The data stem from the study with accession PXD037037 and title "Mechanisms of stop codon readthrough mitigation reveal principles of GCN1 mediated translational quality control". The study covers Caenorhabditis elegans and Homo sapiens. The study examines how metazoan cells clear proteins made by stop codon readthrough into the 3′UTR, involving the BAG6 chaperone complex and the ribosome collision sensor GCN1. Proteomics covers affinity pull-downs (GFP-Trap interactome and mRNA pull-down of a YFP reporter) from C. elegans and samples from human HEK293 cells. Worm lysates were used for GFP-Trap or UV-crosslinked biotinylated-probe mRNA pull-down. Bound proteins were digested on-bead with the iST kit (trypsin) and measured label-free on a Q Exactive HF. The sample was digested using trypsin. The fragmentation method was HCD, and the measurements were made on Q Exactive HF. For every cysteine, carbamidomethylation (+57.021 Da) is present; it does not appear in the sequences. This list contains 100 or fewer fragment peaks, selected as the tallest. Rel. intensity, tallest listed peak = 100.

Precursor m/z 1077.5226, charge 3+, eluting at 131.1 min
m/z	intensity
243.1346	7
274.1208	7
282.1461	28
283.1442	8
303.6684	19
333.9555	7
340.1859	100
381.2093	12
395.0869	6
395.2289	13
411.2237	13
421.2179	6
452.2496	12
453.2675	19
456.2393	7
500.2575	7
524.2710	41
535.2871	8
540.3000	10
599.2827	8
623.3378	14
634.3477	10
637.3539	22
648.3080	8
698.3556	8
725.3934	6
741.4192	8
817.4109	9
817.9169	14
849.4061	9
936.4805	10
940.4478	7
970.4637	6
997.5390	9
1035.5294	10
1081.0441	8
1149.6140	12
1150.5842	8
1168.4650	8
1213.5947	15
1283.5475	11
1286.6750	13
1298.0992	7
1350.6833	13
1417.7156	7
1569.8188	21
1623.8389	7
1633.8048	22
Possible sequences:
#1 [+42.0106]-AAPLELSCWGGGWGLPSVHSESLVVM[+15.9949]AYAK (90%)
Monoisotopic mass: 3229.5576 Da | Explained intensity: 68% | From protein: Metaxin-3 (MTX3, Q5HYI7) | Taxon: Homo sapiens | Measured neutral mass: 3229.546 Da
Fragment assignments:
282.15  b3
340.19  internal-PLE
381.21  y3
395.23  b4
411.22  internal-APLE
421.22  internal-PSVH
452.25  y4
453.27  internal-PLEL
524.27  b5
535.29  y5-CH4SO
540.30  internal-PLELS
599.28  y5
637.35  b6
698.36  y6
817.41  y15²⁺
817.92  y15²⁺ isotope
997.54  y9
1081.04  y21²⁺
1149.61  y11-CH4SO
1213.59  y11
1286.68  y12-CH4SO
1350.68  y12
1569.82  y15-CH4SO
1633.80  y15